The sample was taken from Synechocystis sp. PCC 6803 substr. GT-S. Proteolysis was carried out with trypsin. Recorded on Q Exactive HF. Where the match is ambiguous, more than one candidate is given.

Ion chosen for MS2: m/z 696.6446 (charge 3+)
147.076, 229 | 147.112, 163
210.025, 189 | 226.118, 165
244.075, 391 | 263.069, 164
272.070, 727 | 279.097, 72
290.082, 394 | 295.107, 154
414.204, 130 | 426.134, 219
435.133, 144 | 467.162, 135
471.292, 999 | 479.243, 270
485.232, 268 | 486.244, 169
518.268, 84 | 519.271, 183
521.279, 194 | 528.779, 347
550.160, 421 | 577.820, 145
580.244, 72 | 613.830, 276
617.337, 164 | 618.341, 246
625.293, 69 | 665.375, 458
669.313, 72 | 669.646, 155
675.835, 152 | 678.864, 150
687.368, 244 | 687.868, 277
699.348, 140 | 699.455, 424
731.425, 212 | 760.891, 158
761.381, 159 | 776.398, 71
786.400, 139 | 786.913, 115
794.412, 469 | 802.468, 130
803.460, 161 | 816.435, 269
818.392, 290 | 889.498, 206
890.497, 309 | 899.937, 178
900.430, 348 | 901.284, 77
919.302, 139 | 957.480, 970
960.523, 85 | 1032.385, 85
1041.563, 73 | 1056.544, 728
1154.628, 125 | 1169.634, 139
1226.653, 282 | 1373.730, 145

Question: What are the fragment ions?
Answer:
ion	m/z
y1	147.112
y4	471.292
y6	665.375
y7	794.412
y8	957.480
y8(2+)	479.243
y9	1056.544
y9(2+)	528.779
y10	1169.634
y11	1226.653
y11(2+)	613.830
y12	1373.730
y12(2+)	687.368
y13(2+)	760.891
y14(2+)	818.392
y15(2+)	899.937
b2	290.082
b7	919.302
b8	1032.385
y7-18	776.398
y12-17(2+)	678.864
y14-64(2+)	786.400
b2-18	272.070
b3-18	435.133
b4-18	550.160
b7-18	901.284
int(DM[Oxidation])	263.069
int(YD)	279.097
int(YDM[Oxidation])	426.134
int(DM[Oxidation]FG)	467.162
y12(2+) M+1	687.868

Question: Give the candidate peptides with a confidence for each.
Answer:
1) EC[Carbamidomethyl]YDM[Oxidation]FGIVYEGHPNLK [99%]